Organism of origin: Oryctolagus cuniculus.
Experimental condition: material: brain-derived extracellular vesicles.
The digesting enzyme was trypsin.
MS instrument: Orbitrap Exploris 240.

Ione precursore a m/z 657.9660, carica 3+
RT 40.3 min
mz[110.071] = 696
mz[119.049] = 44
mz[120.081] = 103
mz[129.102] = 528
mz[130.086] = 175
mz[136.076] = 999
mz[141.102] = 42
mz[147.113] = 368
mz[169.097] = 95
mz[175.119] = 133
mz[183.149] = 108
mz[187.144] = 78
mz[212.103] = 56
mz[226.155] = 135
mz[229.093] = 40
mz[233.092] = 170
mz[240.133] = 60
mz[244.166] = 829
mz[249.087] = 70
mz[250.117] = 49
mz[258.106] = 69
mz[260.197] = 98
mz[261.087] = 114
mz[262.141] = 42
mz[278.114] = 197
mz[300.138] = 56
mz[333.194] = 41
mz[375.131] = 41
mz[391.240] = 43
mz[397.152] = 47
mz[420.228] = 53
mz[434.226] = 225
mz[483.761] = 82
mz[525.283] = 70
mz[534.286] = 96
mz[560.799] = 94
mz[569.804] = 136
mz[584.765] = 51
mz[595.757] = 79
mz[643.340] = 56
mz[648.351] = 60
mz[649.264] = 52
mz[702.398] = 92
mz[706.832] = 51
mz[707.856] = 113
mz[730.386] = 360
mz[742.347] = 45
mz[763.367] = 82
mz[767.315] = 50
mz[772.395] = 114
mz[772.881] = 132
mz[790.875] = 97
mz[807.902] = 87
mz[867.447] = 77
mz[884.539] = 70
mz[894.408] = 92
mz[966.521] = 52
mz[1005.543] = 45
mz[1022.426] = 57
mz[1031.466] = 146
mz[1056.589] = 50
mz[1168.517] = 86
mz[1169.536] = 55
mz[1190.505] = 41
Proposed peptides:
* YNNPAMLHHMDQEMLK, probability 99%
Modifications: none
Elemental formula: C84H130N24O25S3
Monoisotopic mass: 1970.8801 Da
Mass error: -2.0 ppm
Explained intensity: 50%
Bond coverage: 11 of 15
Matched peaks: immonium H = 110.071, y1-H2O = 129.102, y1-NH3 = 130.086, immonium Y = 136.076, int. PA-CO = 141.102, y1 = 147.113, int. PA = 169.097, int. NP = 212.103, int. NN = 229.093, a2 = 250.117, y2 = 260.197, b2-NH3 = 261.087, b2 = 278.114, int. PAM = 300.138, b3-NH3 = 375.131, y3 = 391.240, y9^2 = 584.765, y11^2 = 706.832, y12^2 = 742.347, y6 = 763.367, y13^2 = 790.875, y7 = 894.408, y8 = 1031.466, y9 = 1168.517